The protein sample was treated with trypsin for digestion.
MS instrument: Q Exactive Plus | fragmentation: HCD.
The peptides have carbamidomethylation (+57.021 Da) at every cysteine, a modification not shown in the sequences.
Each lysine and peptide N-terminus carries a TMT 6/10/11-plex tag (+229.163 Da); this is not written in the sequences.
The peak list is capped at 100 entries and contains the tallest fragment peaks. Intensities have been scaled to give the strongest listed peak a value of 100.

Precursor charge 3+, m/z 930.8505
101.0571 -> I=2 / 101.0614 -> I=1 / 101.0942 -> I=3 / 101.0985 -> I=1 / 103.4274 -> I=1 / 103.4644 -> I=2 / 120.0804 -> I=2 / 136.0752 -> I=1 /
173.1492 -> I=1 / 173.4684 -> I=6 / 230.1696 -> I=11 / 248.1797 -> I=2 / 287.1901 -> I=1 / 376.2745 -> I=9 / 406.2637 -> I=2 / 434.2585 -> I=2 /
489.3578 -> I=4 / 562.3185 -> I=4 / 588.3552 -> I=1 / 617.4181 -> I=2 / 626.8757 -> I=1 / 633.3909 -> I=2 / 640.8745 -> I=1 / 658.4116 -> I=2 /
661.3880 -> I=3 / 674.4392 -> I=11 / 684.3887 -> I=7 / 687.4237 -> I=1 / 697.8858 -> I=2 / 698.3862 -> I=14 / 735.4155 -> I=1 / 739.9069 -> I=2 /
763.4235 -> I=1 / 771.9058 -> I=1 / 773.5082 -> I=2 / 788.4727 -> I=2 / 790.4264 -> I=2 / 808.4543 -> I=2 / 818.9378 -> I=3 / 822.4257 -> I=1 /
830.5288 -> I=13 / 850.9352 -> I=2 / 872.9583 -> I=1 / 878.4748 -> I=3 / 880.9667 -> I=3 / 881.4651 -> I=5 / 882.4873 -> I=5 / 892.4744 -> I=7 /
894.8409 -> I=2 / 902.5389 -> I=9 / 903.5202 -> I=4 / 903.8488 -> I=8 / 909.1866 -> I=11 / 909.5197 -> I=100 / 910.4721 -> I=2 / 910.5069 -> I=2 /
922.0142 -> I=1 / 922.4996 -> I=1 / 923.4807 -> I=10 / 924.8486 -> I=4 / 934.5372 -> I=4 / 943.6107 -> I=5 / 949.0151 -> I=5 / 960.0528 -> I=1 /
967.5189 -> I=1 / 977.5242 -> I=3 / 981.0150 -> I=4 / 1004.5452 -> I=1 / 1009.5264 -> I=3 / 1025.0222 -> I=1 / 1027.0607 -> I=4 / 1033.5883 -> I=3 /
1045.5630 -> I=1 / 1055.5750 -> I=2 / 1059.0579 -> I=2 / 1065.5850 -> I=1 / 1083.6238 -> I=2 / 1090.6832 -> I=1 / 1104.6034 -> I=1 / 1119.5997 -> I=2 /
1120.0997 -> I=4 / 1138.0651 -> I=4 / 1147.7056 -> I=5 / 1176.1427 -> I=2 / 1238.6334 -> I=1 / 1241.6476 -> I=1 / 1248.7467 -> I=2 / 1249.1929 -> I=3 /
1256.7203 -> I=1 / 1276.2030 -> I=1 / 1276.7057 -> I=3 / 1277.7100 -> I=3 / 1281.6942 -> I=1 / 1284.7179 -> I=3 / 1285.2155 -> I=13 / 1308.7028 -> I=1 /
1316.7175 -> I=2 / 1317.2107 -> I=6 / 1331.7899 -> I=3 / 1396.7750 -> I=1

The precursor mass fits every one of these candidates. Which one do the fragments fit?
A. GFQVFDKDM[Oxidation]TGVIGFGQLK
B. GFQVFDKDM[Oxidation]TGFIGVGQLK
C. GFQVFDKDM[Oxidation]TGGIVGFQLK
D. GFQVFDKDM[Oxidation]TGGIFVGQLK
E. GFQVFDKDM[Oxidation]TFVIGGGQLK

Option: B; peptide: GFQVFDKDM[Oxidation]TGFIGVGQLK.

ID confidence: 0.99
Marked peaks: {"120.08": "F immonium", "230.17": "intact tag", "287.19": "b1", "376.27": "y1", "406.26": "a2", "434.26": "b2", "489.36": "y2", "562.32": "b3", "617.42": "y3", "633.39": "a4", "640.87": "b7++", "661.39": "b4", "674.44": "y4", "698.39": "b8++", "771.91": "b9++", "773.51": "y5", "808.45": "b5", "822.43": "b10++", "830.53": "y6", "850.94": "b11++", "902.54": "y13-CH4SO++", "909.52": "p-CH4SO+++", "923.48": "b6", "924.85": "p-H2O+++", "934.54": "y13++", "943.61": "y7", "981.02": "b13++", "1009.53": "b14++", "1033.59": "y15-CH4SO++", "1059.06": "b15++", "1065.59": "y15++", "1090.68": "y8", "1147.71": "y9", "1248.75": "y10", "1331.79": "y11-CH4SO"}